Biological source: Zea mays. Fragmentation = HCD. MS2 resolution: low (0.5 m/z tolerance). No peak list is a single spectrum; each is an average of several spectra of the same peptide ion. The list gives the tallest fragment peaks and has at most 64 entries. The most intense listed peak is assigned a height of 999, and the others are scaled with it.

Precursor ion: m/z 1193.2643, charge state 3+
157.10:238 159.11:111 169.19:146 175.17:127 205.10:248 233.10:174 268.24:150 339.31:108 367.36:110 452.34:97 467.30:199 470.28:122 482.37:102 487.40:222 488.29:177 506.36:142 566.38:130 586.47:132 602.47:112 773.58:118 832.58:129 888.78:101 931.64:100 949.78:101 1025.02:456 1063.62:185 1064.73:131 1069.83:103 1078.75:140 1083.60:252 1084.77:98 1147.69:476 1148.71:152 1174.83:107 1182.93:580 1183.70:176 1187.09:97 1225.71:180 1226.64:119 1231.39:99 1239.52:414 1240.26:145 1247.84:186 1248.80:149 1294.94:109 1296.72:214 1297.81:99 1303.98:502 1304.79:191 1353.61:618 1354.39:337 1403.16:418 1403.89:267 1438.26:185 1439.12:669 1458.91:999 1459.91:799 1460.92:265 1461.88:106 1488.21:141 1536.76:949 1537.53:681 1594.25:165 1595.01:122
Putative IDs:
1. TMSADPVAVVELPN[+0.9840]RVPYGFHAFFVTEDQLAR	99%
Monoisotopic mass: 3576.7711 Da
Matched peaks:
y27^2+	1536.76
y25^2+	1439.12
y23^2+	1353.61
y20^2+	1182.93
y22^2+	1303.98
y27^3+	1025.02
y24^2+	1403.16
y21^2+	1239.52
a2	205.10
y1-H2O	157.10
y4	487.40
y11	1296.72
y10	1225.71
b2	233.10
y28^2+	1594.25
b5	506.36
y26^2+	1488.21
y9	1078.75
y7 or b16-NH3^2+	832.58
y1	175.17
y4-NH3	470.28
y10 isotope	1226.64
y5	602.47
y16^2+ or b26^3+	949.78
y8	931.64
y11 isotope	1297.81